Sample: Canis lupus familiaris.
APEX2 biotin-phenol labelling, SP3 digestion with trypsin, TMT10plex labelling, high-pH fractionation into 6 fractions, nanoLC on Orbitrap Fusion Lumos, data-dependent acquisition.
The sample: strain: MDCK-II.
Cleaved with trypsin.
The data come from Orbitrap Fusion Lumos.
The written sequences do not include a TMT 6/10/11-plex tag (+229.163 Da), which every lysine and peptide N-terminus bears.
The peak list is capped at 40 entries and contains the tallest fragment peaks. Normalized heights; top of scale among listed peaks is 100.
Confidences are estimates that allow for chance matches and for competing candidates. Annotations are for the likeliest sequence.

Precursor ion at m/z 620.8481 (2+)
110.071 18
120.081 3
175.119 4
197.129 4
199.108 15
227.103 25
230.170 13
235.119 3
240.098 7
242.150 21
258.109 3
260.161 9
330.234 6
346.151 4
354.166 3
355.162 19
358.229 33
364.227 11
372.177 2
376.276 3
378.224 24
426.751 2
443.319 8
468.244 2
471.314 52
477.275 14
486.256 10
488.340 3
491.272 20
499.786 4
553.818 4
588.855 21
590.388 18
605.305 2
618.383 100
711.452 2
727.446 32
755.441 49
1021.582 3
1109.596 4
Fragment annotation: immonium H at 110.071, immonium F at 120.081, internal-PE-CO at 199.108, internal-PE at 227.103, intact tag at 230.170, internal-HP at 235.119, internal-EQ-H2O at 240.098, y2-H2O at 242.150, internal-EQ at 258.109, y2 at 260.161, a1 at 330.234, internal-PEQ at 355.162, b1 at 358.229, y3-NH3 at 372.177, b4++ at 378.224, b5++ at 426.751, a2 at 443.319, y4-H2O at 468.244, b2 at 471.314, y4 at 486.256, b6++ at 491.272, a3 at 590.388, y5-H2O at 605.305, b3 at 618.383, a4 at 727.446, b4 at 755.441, b7 at 1109.596
Call: QLFHPEQL
Confidence in the match: 0.99
Could also be: none
Molecular formula: C55[13C]4H90N13[15N]O15; Calculated monoisotopic mass: 1239.6815 Da; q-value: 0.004; Order taken from the database: none